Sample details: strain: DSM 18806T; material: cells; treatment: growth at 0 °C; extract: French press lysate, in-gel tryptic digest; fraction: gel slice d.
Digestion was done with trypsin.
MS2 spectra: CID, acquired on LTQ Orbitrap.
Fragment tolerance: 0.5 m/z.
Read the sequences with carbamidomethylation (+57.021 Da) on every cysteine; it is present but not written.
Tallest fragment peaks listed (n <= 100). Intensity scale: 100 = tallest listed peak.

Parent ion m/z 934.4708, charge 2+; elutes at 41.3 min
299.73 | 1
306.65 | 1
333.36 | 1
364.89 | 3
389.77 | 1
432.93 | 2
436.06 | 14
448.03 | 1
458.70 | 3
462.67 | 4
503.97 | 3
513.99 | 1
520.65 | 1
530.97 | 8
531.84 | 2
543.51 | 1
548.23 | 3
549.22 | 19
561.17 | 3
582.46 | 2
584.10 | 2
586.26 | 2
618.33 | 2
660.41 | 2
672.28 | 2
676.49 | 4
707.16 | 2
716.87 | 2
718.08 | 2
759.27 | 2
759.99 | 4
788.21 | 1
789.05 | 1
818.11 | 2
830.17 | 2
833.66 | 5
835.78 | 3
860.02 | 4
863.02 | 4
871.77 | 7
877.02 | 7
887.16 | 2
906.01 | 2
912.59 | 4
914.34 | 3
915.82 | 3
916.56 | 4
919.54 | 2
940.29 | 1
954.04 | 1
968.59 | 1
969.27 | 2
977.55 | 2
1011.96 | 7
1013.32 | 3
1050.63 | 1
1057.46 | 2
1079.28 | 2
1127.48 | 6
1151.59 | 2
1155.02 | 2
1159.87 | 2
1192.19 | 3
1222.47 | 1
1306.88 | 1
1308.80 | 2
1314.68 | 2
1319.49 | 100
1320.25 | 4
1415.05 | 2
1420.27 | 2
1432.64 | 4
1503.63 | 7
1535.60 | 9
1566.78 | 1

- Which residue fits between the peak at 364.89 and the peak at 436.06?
  The interval measures 71.17 and matches alanine (A), residue mass 71.04.

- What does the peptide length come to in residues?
  17 residues.

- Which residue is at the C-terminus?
  R = arginine.

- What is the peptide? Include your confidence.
  NSYAIPATNFIDLDSAR [99%]

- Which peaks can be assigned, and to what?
  364.89: b3; 436.06: b4; 530.97: b5-H2O; 531.84: b5-H2O M+1; 549.22: b5; 561.17: y5; 716.87: y13(2+); 914.34: b9-H2O; 1079.28: b10; 1319.49: y12; 1432.64: y13; 1503.63: y14; 1535.60: b14

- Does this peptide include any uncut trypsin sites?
  No missed sites.

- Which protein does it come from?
  Fructose-bisphosphate aldolase class II/tagatose 1,6-diphosphate aldolase GatY/KbaY (C8U37_11144, A0A2T5IJH8), residues 15 to 31.

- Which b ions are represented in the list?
  b3, b4, b5, b10 and b14.

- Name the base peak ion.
  m/z 1319.49 is identified as y12, representing the last 12 residues (PATNFIDLDSAR), charge 1+.